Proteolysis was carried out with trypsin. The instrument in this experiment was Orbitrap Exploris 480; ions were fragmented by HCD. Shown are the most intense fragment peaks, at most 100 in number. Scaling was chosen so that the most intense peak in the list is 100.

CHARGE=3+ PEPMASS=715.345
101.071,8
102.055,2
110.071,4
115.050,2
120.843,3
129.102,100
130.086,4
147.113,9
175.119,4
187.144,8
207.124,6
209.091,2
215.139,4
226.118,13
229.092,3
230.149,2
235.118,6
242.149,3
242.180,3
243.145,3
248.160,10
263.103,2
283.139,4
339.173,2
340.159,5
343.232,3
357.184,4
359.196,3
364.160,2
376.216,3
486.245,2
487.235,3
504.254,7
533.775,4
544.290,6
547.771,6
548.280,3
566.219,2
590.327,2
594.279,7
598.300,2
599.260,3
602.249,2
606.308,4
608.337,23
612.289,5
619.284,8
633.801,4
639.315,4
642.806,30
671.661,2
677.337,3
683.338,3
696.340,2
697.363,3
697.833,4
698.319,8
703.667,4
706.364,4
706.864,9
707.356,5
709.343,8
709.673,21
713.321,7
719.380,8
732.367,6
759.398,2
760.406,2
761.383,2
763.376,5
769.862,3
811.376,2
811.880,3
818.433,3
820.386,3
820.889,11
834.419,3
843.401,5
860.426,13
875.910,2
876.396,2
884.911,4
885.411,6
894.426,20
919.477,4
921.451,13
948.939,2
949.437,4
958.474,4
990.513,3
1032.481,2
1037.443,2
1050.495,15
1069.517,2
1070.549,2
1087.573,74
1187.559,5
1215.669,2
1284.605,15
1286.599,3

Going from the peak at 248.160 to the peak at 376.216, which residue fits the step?
A gap of 128.056 fits glutamine (Q), residue mass 128.059.

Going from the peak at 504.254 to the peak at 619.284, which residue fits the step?
The distance between the peaks is 115.030, which fits the residue mass of aspartate (D), 115.027.

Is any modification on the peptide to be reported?
None.

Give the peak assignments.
[(147.11, "y1 +K"), (248.16, "y2 +T"), (376.22, "y3 +Q"), (606.31, "y5 +TE"), (834.42, "y7 +DI"), (921.45, "y8 +S"), (1050.50, "y9 +E"), (1187.56, "y10 +H"), (594.28, "y10^2+"), (1284.61, "y11 +P"), (642.81, "y11^2+"), (763.38, "y13^2+ +LQ"), (820.89, "y14^2+ +D"), (894.43, "y15^2+ +F"), (958.47, "y16^2+ +K"), (639.32, "y16^3+"), (696.34, "y18^3+ +GN"), (115.05, "b2 +GG"), (229.09, "b3 +N"), (357.18, "b4 +K"), (504.25, "b5 +F"), (619.28, "b6 +D"), (732.37, "b7 +L"), (860.43, "b8 +Q"), (547.77, "b10^2+ +PH"), (612.29, "b11^2+ +E"), (713.32, "b13^2+ +SD"), (769.86, "b14^2+ +I"), (820.39, "b15^2+ +T"), (884.91, "b16^2+ +E"), (948.94, "b17^2+ +Q"), (129.10, "y1-H2O"), (130.09, "y1-NH3"), (230.15, "y2-H2O"), (359.20, "y3-NH3"), (1032.48, "y9-H2O"), (633.80, "y11-H2O^2+"), (697.83, "y12-H2O^2+"), (698.32, "y12-NH3^2+"), (885.41, "y15-H2O^2+"), (339.17, "b4-H2O"), (340.16, "b4-NH3"), (486.25, "b5-H2O"), (487.24, "b5-NH3"), (602.25, "b6-NH3"), (843.40, "b8-NH3"), (811.38, "b15-H2O^2+"), (811.88, "b15-NH3^2+"), (875.91, "b16-H2O^2+"), (876.40, "b16-NH3^2+"), (709.34, "p-H2O^3+"), (709.67, "p-NH3^3+"), (187.14, "internal-IT-CO"), (207.12, "internal-PH-CO"), (215.14, "internal-IT"), (226.12, "internal-QP"), (235.12, "internal-PH"), (242.15, "internal-LQ"), (243.15, "internal-NK"), (263.10, "internal-FD"), (364.16, "internal-PHE"), (566.22, "internal-PHESD"), (101.07, "Imm-Q"), (102.06, "Imm-E"), (110.07, "Imm-H"), (949.44, "b17^2+ iso1")]

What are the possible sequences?
GGNKFDLQPHESDITEQTK (very high, 99%)